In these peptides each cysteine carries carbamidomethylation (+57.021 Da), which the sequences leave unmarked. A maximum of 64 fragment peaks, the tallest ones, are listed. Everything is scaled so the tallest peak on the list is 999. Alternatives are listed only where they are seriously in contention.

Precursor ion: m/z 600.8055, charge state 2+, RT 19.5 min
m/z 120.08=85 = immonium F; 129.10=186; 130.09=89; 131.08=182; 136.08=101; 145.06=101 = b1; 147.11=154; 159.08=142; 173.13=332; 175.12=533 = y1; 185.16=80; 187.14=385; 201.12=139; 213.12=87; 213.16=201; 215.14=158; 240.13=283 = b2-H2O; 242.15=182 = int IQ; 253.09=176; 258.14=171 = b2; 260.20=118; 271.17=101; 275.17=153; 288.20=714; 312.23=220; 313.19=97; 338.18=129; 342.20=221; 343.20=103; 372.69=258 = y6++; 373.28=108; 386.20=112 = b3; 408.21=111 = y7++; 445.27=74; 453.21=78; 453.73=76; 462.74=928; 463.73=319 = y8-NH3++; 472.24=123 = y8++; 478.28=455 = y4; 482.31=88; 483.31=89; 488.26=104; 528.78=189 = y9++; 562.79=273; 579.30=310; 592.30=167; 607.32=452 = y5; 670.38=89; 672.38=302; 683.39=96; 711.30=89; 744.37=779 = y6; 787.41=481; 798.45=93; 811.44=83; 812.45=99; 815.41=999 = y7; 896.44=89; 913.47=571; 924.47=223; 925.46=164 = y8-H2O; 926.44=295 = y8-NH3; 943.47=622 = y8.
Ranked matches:
  (carb)-TIQAHEGFVR, 99%
Molecular formula: C52H81N17O16
Calculated monoisotopic mass: 1199.6047 Da
Share of listed intensity explained: 42%
Observed mass: 1199.596 Da

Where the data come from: The sample was sourced from Homo sapiens. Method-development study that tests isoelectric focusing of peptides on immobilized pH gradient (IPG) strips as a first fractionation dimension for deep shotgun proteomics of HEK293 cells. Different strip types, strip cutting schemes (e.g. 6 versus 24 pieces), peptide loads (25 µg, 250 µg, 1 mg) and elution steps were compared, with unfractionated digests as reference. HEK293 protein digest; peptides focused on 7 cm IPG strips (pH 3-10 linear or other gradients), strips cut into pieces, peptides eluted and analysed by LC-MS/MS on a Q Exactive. Conditions of this sample: run type: fraction series; strain: HEK293; material: cells; dose: 1 mg peptide; fraction: 03. Proteolytic enzyme: trypsin. Frag. method: HCD.